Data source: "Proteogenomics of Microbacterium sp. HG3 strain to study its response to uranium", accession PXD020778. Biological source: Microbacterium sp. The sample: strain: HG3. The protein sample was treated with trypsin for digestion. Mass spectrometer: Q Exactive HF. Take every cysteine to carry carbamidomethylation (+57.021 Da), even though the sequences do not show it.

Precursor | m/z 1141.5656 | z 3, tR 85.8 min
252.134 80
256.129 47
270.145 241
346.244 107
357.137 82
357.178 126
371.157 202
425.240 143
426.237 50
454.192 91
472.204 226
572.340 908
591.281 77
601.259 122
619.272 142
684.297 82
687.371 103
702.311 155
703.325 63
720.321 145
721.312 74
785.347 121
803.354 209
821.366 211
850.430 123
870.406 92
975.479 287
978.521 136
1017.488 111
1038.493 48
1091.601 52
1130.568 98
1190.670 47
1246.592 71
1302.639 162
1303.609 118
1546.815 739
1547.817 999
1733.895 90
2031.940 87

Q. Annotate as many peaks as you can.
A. 346.24 y3 | 572.34 y5 | 687.37 y6 | 850.43 y7 | 978.52 y8 | 1091.60 y9 | 1190.67 y10 | 1546.82 y14 | 270.15 b3 | 357.18 b4 | 472.20 b5 | 619.27 b6 | 720.32 b7 | 821.37 b8 | 1017.49 b10 | 1130.57 b11 | 252.13 b3-H2O | 454.19 b5-H2O | 601.26 b6-H2O | 702.31 b7-H2O | 803.35 b8-H2O | 591.28 a6 | 256.13 int(PAS) | 371.16 int(PASD) | 425.24 int(PVID) | 426.24 int(PEKA) | 1547.82 y14 isotope

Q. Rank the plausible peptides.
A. TPASDFTTPVIDGWSDSVPGSDVLKYDPEKAK (0.98)

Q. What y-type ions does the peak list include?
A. y3, y5, y6, y7, y8, y9, y10 and y14.

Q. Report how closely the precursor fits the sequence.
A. The m/z should be 1141.5595 in theory, so the error is +5.4 ppm.